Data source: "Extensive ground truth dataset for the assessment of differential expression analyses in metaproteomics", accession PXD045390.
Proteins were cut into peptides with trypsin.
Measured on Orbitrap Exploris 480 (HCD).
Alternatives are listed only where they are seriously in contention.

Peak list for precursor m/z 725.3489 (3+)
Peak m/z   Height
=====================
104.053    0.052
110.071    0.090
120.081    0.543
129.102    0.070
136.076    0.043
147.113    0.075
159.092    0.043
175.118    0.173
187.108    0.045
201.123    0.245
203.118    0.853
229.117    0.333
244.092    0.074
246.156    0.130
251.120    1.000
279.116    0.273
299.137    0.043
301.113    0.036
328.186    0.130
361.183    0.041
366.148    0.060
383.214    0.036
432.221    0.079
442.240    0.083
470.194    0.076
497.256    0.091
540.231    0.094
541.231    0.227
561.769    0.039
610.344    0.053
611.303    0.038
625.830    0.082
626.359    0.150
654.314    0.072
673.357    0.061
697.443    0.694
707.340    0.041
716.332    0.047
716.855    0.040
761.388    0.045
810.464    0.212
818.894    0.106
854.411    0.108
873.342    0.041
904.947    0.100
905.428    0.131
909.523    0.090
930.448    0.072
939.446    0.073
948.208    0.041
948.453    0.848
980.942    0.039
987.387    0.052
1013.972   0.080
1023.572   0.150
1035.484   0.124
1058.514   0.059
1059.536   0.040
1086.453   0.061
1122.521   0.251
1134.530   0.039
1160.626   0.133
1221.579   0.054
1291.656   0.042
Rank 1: FMSTADETMHNVISLNAHR
Match confidence: 0.90
Mods: none | Chemical formula: C91H144N28O30S2 | Calculated mass: 2173.0045 Da | Error: +9.4 ppm | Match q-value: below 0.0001
Peak annotations: y1 (175.118); y3 (383.214); y4 (497.256); y5 (610.344); y7 (810.464); y8 (909.523); y9 (1023.572); y10 (1160.626); y11 (1291.656); y13++ (761.388); y14++ (818.894); y15++ (854.411); y17++ (948.453); y18++ (1013.972); b2 (279.116); b3 (366.148); y17-H2O++ (939.446); a2 (251.120); internal-IS (201.123); immonium M (104.053); immonium H (110.071); immonium F (120.081)